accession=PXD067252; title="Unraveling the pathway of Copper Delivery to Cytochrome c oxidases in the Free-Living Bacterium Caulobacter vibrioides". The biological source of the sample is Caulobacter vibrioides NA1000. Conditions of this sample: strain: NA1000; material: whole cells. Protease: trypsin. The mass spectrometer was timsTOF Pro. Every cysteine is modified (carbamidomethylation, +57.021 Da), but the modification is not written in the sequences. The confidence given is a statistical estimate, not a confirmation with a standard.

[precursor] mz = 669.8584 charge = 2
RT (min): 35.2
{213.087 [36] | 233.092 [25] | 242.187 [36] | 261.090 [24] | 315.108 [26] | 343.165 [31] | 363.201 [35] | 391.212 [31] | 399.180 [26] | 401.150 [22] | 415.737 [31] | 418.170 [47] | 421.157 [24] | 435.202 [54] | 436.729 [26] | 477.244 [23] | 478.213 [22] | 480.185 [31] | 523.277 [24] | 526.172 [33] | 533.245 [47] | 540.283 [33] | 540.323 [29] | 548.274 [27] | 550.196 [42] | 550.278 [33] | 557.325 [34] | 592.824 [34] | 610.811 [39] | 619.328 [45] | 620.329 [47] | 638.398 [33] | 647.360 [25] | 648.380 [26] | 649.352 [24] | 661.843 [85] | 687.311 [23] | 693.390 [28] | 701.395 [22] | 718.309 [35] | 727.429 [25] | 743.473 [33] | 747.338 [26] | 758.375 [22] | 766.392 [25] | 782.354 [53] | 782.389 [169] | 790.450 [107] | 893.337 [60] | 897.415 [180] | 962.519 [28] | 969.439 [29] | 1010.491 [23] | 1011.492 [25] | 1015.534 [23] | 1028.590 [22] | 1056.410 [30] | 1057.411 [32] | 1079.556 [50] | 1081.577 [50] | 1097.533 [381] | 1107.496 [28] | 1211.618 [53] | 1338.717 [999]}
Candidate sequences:
1) KISLDYAIMER, 99%
Modifications: none | Chemical formula: C59H99N15O18S | Monoisotopic mass: 1337.7013 Da | Intensity explained: 53% | Bonds covered: 6 of 10 | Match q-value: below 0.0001 | Organism: Caulobacter vibrioides | Precursor neutral mass: 1337.702 Da | Residues whose order the peaks leave open: K1-I2, A7-I8, M9-R11
Identified fragments: 242.187 -> b2+; 418.170 -> y3-NH3+; 435.202 -> y3+; 557.325 -> b5+; 619.328 -> y5+; 782.389 -> y6+; 897.415 -> y7+; 1010.491 -> y8+; 1011.492 -> y8+ M+1; 1097.533 -> y9+; 1338.717 -> p+